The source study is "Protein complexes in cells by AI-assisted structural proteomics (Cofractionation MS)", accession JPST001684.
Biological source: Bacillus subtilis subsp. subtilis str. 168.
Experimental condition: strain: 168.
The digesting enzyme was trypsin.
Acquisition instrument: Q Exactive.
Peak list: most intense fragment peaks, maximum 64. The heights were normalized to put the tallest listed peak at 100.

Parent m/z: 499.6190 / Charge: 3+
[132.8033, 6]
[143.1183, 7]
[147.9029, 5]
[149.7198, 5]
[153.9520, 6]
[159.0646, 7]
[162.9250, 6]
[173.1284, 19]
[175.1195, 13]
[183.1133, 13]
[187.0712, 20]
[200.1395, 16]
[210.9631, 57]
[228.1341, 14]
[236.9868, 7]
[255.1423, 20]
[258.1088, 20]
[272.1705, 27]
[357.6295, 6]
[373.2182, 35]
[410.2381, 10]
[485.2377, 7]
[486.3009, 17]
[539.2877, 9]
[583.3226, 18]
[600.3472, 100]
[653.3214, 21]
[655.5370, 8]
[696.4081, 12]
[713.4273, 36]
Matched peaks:
y5	600.35
y6	713.43
y3	373.22
y2	272.17
b7-H2O	653.32
GE internal	187.07
GEA internal	258.11
y2-NH3	255.14
y5-NH3	583.32
y4	486.30
a2	200.14
b2	228.13
y1	175.12
y6-NH3	696.41
b5	485.24
Putative peptide: QVGEAVSILNLTPR (confident)
PTMs: none | Elemental formula: C65H113N19O21 | Error: -0.4 ppm | Protein match: Large ribosomal subunit protein uL22 (rplV, P42060) | Residues: 28-41 | Species: Bacillus subtilis